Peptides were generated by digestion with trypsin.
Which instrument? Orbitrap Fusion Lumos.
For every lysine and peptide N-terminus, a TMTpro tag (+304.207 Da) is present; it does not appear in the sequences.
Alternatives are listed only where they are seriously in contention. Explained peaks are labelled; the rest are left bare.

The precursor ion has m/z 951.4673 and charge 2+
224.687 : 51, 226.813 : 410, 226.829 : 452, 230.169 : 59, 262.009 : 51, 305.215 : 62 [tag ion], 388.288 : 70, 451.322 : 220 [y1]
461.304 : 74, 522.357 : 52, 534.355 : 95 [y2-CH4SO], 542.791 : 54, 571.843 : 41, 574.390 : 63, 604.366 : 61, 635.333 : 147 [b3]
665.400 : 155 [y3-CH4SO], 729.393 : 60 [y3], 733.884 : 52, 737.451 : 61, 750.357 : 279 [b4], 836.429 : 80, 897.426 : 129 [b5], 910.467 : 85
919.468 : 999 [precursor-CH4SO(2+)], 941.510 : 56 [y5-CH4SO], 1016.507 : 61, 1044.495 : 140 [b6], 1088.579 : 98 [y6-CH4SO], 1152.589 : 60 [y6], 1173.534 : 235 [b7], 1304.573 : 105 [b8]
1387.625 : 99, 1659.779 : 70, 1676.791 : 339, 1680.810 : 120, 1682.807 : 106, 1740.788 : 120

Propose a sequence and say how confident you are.
TNDDFFEMM(+15.99)K
ID confidence: probable, 90%
Next best: TNDDFFEM(+15.99)MK - outside chance, 10%

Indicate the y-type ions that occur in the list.
y1, y3 and y6.

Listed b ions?
b3, b4, b5, b6, b7 and b8.

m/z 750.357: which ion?
m/z 750.357 is identified as b4, representing the first 4 residues (TNDD), charge 1+.

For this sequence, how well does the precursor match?
Error in ppm: +0.2 (calculated m/z 951.4671).